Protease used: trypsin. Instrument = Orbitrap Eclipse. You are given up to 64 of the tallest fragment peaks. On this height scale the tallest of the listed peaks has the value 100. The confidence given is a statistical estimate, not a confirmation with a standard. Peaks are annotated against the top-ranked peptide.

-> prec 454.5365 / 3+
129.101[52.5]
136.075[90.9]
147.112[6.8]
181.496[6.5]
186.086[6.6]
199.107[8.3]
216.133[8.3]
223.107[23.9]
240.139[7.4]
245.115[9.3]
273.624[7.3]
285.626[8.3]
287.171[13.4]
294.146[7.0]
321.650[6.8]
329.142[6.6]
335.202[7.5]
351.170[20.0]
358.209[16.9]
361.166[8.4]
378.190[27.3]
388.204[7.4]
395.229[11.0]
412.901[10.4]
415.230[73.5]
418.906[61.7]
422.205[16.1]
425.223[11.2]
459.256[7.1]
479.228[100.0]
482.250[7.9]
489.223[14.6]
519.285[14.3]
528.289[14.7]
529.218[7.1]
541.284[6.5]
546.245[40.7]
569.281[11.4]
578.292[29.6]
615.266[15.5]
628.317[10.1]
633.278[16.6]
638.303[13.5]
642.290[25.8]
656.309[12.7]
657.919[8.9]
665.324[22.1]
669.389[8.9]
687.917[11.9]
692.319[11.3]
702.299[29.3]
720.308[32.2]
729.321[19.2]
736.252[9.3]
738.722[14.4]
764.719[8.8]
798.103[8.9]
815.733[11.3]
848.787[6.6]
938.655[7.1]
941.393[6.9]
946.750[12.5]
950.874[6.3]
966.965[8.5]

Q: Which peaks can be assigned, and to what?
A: 147.112 = y1 +K | 294.146 = y2 +M(ox) | 351.170 = y3 +G | 422.205 = y4 +A | 479.228 = y5 +G | 642.290 = y6 +Y | 321.650 = y6²⁺ | 729.321 = y7 +S | 361.166 = b3 +RM(ox)G | 489.223 = b4 +Q | 245.115 = b4²⁺ | 546.245 = b5 +G | 273.624 = b5²⁺ | 633.278 = b6 +S | 720.308 = b7 +S | 129.101 = y1-H2O | 287.171 = y3-CH4SO | 358.209 = y4-CH4SO | 415.230 = y5-CH4SO | 578.292 = y6-CH4SO | 665.324 = y7-CH4SO | 425.223 = b4-CH4SO | 529.218 = b5-NH3 | 569.281 = b6-CH4SO | 615.266 = b6-H2O | 656.309 = b7-CH4SO | 702.299 = b7-H2O | 186.086 = internal-GQ | 136.075 = imm Y

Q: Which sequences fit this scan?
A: RM(ox)GQGSSYGAGM(ox)K
Assignment confidence: 99%

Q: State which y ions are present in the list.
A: y1, y2, y3, y4, y5, y6 and y7.

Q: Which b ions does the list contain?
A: b3, b4, b5, b6 and b7.

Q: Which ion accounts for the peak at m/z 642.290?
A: Ion y6 is the peak at m/z 642.290: the last 6 residues (YGAGMK), charge 1+.